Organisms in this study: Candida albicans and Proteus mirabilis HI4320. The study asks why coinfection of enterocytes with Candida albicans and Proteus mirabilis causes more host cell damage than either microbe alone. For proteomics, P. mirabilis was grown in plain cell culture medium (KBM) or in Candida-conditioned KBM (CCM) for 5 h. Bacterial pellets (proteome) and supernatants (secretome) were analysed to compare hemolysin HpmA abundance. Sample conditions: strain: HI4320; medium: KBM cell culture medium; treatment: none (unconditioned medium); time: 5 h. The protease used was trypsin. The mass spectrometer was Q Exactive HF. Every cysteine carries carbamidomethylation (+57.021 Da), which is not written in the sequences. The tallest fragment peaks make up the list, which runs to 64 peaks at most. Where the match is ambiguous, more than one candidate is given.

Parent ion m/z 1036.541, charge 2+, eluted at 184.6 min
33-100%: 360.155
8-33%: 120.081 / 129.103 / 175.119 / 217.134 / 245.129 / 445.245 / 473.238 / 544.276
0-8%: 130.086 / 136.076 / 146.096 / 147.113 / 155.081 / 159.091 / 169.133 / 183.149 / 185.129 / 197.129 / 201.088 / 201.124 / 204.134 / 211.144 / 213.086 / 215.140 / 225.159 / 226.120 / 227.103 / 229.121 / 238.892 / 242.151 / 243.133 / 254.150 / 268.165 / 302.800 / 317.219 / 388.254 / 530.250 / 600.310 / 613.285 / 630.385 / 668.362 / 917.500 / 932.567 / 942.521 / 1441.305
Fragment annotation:
* 147.113 = y1
* 204.134 = y2
* 317.219 = y3
* 388.254 = y4
* 630.385 = y6
* 917.500 = y9
* 245.129 = b2
* 360.155 = b3
* 473.238 = b4
* 544.276 = b5
* 129.103 = y1-H2O
* 130.086 = y1-NH3
* 146.096 = a1
* 217.134 = a2
* 445.245 = a4
* 155.081 = internal-GP
* 183.149 = internal-PL-CO
* 185.129 = internal-IA
* 201.088 = internal-AE
* 201.124 = internal-LS
* 211.144 = internal-PL
* 215.140 = internal-EL-CO
* 226.120 = internal-AGP
* 242.151 = internal-ALG
* 243.133 = internal-EL
* 268.165 = internal-GPL
* 120.081 = Imm-F
Best hit: (+26.02)-FADIACAGPLLSAELEALGK
Estimated confidence: highly likely
Not ruled out: none close
Modifications: an acetaldehyde adduct on the N-terminus
Share of listed intensity explained: 80%
Bonds covered: 10 of 19
Source protein: Phosphoglycerate kinase (pgk, B4EUH8)
Observed mass: 2071.067 Da